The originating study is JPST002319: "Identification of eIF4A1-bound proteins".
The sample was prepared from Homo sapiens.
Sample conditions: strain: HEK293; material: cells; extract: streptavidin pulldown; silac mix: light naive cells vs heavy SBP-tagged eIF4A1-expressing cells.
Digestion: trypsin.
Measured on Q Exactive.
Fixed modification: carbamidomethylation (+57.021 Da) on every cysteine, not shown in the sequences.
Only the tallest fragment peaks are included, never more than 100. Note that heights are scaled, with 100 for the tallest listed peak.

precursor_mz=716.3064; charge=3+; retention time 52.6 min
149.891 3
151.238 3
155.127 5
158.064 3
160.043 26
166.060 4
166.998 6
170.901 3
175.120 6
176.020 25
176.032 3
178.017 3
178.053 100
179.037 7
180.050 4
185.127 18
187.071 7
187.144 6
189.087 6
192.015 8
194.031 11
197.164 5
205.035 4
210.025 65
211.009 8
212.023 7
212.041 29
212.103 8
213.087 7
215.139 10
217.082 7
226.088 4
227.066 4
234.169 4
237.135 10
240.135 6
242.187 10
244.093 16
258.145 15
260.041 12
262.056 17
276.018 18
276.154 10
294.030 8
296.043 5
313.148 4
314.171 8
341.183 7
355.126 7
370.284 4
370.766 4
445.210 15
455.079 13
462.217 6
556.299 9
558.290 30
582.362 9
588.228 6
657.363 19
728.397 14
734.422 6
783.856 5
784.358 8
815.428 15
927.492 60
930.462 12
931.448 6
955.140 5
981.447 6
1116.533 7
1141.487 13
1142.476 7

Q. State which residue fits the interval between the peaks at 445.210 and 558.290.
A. Difference 113.080, in line with leucine or isoleucine (L/I) (residue mass 113.084).

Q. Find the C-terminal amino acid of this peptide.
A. R (arginine).

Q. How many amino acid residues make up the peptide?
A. A total of 19 residues.

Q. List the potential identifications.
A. SEQDQAENEGEDSAVLMER[Label:13C(6)15N(4)]
Match probability: 99%
Other candidates: nothing close

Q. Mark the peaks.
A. 185.13 (y1+); 314.17 (y2+); 445.21 (y3+); 558.29 (y4+); 657.36 (y5+); 728.40 (y6+); 815.43 (y7+); 930.46 (y8+); 1116.53 (y10+); 217.08 (b2+); 588.23 (b5+); 189.09 (a2+)

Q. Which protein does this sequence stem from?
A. Eukaryotic translation initiation factor 3 subunit C-like protein (EIF3CL, B5ME19), residues 533 to 551; it is shared, with other genes numbering 1.

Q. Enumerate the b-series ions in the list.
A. b2 and b5.

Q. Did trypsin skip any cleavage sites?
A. No missed sites.